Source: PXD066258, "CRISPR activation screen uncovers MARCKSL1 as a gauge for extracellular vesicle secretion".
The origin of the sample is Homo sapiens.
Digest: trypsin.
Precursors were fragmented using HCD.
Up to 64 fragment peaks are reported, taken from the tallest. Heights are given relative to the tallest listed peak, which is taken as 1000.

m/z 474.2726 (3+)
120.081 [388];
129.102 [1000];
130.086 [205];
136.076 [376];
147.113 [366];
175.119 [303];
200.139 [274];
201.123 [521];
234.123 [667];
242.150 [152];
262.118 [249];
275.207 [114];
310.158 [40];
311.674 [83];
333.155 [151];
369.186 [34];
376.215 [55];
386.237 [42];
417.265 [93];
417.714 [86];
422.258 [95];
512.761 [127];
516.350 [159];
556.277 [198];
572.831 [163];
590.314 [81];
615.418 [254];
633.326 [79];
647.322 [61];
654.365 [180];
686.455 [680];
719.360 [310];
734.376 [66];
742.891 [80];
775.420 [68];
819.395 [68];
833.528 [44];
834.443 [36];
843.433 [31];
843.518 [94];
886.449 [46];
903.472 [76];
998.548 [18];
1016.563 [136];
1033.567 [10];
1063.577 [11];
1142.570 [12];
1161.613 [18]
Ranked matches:
1. IYKIQKELEEK (99%)
Modifications: none
Mass error: -1.0 ppm
Intensity explained: 32%
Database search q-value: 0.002
Precursor neutral mass: 1419.796 Da
Residues whose order the peaks leave open: E7-E10
Peak assignments:
y1-H2O	129.102
y1-NH3	130.086
Imm-Y	136.076
y1	147.113
y9++	572.831
y5	647.322
y10++	654.365
y6	775.420
y7-NH3	886.449
y7	903.472
y8-H2O	998.548
y8	1016.563